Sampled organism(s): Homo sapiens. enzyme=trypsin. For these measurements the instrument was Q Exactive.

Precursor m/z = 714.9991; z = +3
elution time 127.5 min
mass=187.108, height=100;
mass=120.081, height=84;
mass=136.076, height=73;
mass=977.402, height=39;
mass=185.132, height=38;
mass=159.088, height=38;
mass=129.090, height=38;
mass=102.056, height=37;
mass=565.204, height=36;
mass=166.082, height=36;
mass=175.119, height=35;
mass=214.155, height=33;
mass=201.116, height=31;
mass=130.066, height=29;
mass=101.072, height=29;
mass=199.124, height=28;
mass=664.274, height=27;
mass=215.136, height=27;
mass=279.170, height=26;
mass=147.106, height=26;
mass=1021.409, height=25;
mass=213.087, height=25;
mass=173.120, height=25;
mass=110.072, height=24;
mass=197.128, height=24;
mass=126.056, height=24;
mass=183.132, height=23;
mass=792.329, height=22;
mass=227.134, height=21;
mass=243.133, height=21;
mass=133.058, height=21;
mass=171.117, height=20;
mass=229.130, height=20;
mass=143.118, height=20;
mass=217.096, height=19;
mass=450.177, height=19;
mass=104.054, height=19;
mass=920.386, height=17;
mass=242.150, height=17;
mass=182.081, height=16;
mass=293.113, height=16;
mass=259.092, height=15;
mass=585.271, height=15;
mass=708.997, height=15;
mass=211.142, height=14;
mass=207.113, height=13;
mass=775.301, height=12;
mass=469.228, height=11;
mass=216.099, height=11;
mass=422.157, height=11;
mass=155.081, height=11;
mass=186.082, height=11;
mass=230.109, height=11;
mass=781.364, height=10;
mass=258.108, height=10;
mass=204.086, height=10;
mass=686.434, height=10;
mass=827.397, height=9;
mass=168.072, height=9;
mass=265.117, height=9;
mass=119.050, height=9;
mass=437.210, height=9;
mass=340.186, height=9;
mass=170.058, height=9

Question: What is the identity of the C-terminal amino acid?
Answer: R, arginine.

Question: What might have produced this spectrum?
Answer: QLPDMPLEELGQQVDC(+57.02)DR
Reliability: confident, 99%
Other contenders: -

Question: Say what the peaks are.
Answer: 175.12: y1 | 450.18: y3 | 565.20: y4 | 664.27: y5 | 792.33: y6 | 920.39: y7 | 977.40: y8 | 242.15: b2 | 585.27: b5 | 775.30: y6-NH3 | 101.07: a1 | 214.16: a2 | 709.00: p-H2O 3+ | 340.19: int PLE | 469.23: int PLEE | 102.06: immonium E | 104.05: immonium M

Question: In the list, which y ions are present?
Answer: y1, y3, y4, y5, y6, y7 and y8.